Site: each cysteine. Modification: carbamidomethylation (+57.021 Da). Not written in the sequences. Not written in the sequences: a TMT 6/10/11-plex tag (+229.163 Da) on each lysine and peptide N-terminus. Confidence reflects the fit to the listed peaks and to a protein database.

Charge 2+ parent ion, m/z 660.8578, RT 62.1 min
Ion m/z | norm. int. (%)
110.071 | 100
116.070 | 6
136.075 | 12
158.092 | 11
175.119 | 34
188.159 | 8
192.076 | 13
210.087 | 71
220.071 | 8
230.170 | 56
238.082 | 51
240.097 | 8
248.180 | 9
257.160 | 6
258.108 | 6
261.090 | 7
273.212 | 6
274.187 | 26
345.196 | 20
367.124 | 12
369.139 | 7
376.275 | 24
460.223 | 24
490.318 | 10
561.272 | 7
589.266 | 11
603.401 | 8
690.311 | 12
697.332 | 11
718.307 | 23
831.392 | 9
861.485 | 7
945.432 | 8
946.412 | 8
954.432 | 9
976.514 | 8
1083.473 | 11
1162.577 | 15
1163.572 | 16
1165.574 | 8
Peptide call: DDEEINK - confident
Elemental formula: C50[13C]8H95N11[15N]2O21 | Theoretical neutral mass: 1319.6975 Da | Precursor mass error: +2.7 ppm | Matched intensity: 32% | Bonds covered: 6 of 6 | Taxon: Homo sapiens | Measured neutral mass: 1319.701 Da | Termini: one end was not made by the enzyme | Order not fixed by the main ion series: none
Fragment matches: tag ion at 230.170 | b1 at 345.196 | y1 at 376.275 | b2 at 460.223 | y2 at 490.318 | a3 at 561.272 | b3 at 589.266 | y3 at 603.401 | a4 at 690.311 | b4 at 718.307 | b5 at 831.392 | y5 at 861.485 | b6 at 945.432 | y6 at 976.514

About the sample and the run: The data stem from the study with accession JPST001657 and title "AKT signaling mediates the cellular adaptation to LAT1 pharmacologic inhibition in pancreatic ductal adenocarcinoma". Organism of origin: Homo sapiens. The sample: strain: MIA PaCa-2; material: cells. The protease here was trypsin. Data acquired on Q Exactive.